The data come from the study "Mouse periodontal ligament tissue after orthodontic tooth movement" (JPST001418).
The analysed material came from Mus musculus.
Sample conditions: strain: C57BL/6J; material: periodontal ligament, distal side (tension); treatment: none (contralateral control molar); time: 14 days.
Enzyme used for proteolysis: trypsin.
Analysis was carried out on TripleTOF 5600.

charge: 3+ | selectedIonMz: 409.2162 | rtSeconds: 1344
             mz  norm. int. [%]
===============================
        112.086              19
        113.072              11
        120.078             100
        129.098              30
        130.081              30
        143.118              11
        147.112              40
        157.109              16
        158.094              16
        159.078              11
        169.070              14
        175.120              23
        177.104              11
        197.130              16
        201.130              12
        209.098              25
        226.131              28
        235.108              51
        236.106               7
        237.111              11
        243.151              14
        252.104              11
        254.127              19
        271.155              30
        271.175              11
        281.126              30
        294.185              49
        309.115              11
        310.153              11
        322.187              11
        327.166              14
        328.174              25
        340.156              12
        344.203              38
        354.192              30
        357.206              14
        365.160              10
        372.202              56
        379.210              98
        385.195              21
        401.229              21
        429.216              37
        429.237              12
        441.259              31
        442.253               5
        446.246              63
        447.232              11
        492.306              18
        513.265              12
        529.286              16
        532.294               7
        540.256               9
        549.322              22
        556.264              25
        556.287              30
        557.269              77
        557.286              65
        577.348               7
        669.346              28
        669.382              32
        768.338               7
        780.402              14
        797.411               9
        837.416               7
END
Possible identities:
1. RNTGQLDFFK, probability 99%
Mods: none; Molecular formula: C55H84N16O16; Share of listed intensity explained: 39%; Bonds covered: 8 of 9; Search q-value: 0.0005; Observed mass: 1224.627 Da; Residues the ladder does not order: R1-N2
Peak identities: y1 = 147.112; y2 = 294.185; y3 = 441.259; y4 = 556.287; y6 = 797.411; b2 = 271.155; b3 = 372.202; b4 = 429.216; b5 = 557.286; b9(2+) = 540.256; y6-17 = 780.402; y7-17 = 837.416; b2-17 = 254.127; b3-18 = 354.192; b6-17(2+) = 327.166; a3 = 344.203; a4 = 401.229; a5 = 529.286; Imm-F = 120.078